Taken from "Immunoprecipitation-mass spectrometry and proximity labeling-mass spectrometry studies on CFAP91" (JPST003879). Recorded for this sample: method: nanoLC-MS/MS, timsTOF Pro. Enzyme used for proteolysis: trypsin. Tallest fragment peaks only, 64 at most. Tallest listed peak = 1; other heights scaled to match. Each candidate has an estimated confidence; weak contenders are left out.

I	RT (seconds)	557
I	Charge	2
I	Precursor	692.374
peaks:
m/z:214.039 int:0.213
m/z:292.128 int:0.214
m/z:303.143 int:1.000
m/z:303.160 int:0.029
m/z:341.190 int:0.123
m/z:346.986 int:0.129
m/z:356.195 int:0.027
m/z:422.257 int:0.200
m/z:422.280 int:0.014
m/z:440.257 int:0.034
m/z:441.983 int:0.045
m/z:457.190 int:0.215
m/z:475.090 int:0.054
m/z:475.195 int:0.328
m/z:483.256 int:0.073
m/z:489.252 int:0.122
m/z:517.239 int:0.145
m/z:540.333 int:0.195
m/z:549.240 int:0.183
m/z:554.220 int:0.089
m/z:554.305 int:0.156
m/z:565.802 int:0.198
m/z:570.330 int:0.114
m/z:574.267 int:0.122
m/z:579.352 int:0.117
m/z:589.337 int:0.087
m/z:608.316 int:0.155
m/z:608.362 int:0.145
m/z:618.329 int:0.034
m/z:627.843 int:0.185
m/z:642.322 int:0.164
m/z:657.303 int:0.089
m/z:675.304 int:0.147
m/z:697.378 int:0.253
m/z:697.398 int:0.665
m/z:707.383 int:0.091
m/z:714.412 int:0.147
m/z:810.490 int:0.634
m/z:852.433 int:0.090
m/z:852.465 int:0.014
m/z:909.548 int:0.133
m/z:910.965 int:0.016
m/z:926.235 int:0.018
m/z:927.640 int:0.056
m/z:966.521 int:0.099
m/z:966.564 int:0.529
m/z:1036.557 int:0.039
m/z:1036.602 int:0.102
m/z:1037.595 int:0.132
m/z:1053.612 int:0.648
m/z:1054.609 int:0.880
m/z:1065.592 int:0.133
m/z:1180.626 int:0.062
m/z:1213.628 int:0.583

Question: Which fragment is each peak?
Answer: 341.190 -> y3 +HGK, 440.257 -> y4 +V, 697.398 -> y7 +GTV, 810.490 -> y8 +L, 909.548 -> y9 +V, 966.564 -> y10 +G, 1053.612 -> y11 +S, 1213.628 -> y12 +C(cam), 475.195 -> b4, 574.267 -> b5 +V, 1180.626 -> b11, 457.190 -> b4-18, 303.143 -> a2

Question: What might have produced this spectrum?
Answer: (cam)-LC(cam)SGVLGTVVHGK (fairly confident, 90%)